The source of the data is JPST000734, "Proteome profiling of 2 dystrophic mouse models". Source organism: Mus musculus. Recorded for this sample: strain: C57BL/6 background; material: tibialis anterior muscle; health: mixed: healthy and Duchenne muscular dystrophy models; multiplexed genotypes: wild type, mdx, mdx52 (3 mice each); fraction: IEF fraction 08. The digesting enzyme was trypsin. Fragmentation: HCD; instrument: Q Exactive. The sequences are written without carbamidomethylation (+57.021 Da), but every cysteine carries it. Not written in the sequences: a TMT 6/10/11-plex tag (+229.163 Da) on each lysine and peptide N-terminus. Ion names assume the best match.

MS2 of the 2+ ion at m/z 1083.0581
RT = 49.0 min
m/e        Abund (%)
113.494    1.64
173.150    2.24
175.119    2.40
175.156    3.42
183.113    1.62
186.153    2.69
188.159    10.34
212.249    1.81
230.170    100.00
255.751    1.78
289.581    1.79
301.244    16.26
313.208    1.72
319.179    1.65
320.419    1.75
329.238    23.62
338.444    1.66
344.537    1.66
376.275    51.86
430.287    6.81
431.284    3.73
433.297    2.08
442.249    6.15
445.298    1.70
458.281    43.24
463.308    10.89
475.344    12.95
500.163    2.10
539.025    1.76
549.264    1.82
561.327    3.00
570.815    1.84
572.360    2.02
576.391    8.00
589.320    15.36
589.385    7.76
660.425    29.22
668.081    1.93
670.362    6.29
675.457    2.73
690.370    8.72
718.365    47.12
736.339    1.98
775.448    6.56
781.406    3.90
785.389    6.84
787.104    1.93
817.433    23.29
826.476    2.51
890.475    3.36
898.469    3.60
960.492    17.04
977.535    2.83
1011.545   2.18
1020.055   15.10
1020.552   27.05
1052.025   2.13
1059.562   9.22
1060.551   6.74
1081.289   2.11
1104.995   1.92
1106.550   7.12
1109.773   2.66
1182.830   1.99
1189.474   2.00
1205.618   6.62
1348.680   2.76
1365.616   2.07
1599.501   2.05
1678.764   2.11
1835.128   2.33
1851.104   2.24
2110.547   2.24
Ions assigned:
m/z 376.275: y1
m/z 475.344: y2
m/z 589.385: y3
m/z 660.425: y4
m/z 775.448: y5
m/z 890.475: y6
m/z 1106.550: y8
m/z 1205.618: y9
m/z 1348.680: y10
m/z 329.238: b1
m/z 458.281: b2
m/z 589.320: b3
m/z 718.365: b4
m/z 817.433: b5
m/z 960.492: b6
m/z 1059.562: b7
m/z 572.360: y3-NH3
m/z 301.244: a1
m/z 430.287: a2
m/z 561.327: a3
m/z 690.370: a4
m/z 230.170: cleaved tag
Leading candidate: VEMEVE[Methyl]VSEDDANVK
Estimated confidence: 0.90
Precursor error: +1.9 ppm
Matched intensity: 70%
Cleavages seen: 13 of 14
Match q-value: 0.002
Residues the ladder does not order: S8-E9